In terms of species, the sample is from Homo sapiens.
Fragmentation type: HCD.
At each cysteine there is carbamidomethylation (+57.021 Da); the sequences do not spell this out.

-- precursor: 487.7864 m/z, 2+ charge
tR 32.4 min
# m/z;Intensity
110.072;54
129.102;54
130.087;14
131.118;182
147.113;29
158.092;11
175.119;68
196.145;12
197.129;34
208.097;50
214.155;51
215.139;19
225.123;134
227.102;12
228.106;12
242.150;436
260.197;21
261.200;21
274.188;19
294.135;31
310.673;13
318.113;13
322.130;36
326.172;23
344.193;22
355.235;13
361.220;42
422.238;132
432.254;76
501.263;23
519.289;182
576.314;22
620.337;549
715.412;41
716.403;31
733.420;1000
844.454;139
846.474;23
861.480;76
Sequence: IQITSASVR [confident, 99%]
PTMs: none
Formula: C41H75N13O14
Calculated mass: 973.5556 Da
Mass error: +2.7 ppm
Matched intensity: 82%
Source protein: DNA damage-binding protein 1 (DDB1, Q16531)
Location: 469-477
Organism: Homo sapiens
Measured neutral mass: 973.558 Da
Fragment assignments: 175.119 = y1; 274.188 = y2; 361.220 = y3; 432.254 = y4; 519.289 = y5; 620.337 = y6; 310.673 = y6++; 733.420 = y7; 861.480 = y8; 242.150 = b2; 355.235 = b3; 158.092 = y1-NH3; 344.193 = y3-NH3; 715.412 = y7-H2O; 844.454 = y8-NH3; 422.238 = y8-H2O++; 225.123 = b2-NH3; 214.155 = a2; 197.129 = int. IT-H2O; 215.139 = int. IT